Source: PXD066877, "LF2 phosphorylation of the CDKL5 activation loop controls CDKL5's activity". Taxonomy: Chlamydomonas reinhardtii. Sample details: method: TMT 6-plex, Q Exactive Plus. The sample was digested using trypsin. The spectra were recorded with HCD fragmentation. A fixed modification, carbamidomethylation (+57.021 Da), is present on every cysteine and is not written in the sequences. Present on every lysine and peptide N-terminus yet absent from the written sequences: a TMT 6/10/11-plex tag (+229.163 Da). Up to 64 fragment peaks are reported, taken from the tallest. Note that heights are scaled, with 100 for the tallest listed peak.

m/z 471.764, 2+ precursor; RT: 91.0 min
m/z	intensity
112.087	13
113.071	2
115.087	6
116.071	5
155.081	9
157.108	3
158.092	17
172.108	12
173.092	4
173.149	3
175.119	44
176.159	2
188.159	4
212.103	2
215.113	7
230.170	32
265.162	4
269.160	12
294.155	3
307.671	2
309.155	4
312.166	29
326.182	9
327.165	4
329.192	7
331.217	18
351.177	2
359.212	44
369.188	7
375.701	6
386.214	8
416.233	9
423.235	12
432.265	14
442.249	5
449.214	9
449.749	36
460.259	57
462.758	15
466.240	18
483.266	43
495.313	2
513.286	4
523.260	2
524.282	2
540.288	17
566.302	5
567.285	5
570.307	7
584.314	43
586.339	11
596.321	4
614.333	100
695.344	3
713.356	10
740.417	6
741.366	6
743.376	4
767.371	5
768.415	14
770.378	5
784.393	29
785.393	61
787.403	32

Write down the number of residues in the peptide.
Length: 7 residues.

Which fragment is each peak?
614.333	b4
460.259	b2
175.119	y1
359.212	b1
483.266	y5
584.314	y6
230.170	tag ion
312.166	y3-NH3
466.240	y5-NH3
331.217	a1
158.092	y1-NH3
462.758	precursor-H2O(2+)
432.265	a2
112.087	immonium R-NH3
586.339	a4
155.081	internal PG
386.214	y4
329.192	y3
369.188	y4-NH3
215.113	y2-NH3
442.249	b2-H2O
566.302	y6-H2O
567.285	y6-NH3
596.321	b4-H2O
309.155	internal PGPG
157.108	y1-H2O
212.103	internal GPG

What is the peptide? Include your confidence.
ETPGPGR, firm

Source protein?
Uncharacterized protein (CHLRE_09g415650v5, A0A2K3DFZ1), residues 548 to 554.

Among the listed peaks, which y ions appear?
y1, y3, y4, y5 and y6.